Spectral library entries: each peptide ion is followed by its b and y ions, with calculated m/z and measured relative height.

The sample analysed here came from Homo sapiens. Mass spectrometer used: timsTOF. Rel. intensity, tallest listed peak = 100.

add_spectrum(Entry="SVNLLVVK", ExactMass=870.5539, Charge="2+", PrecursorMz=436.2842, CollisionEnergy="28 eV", mz=[301.15, 345.25, 458.33, 571.42, 685.46, 784.53], intensity=[59, 54, 41, 48, 100, 38], label=["b3", "y3", "y4", "y5", "y6", "y7"])

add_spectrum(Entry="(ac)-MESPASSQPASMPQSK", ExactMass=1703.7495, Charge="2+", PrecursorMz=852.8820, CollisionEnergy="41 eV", mz=[303.10, 390.13, 459.26, 487.19, 558.22, 590.30, 645.25, 677.33, 748.37, 845.42, 860.35, 957.40, 973.48, 1147.54, 1315.63], intensity=[31, 55, 100, 47, 18, 23, 56, 34, 38, 46, 14, 60, 19, 6, 21], label=["b2", "b3", "y4", "b4", "b5", "y5", "b6", "y6", "y7", "y8", "b8", "b9", "y9", "y11", "y13"])

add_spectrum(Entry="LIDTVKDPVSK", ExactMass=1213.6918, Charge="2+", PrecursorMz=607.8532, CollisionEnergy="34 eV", mz=[227.18, 234.14, 333.21, 342.20, 430.27, 443.25, 542.32, 545.29, 670.41, 673.39, 772.46, 785.44, 873.50, 882.49, 981.56, 988.53, 1068.59, 1101.61], intensity=[30, 28, 51, 36, 97, 33, 31, 45, 31, 100, 46, 79, 46, 13, 23, 78, 39, 20], label=["b2", "y2", "y3", "b3", "y4", "b4", "b5", "y5", "b6", "y6", "y7", "b7", "y8", "b8", "b9", "y9", "b10", "y10"])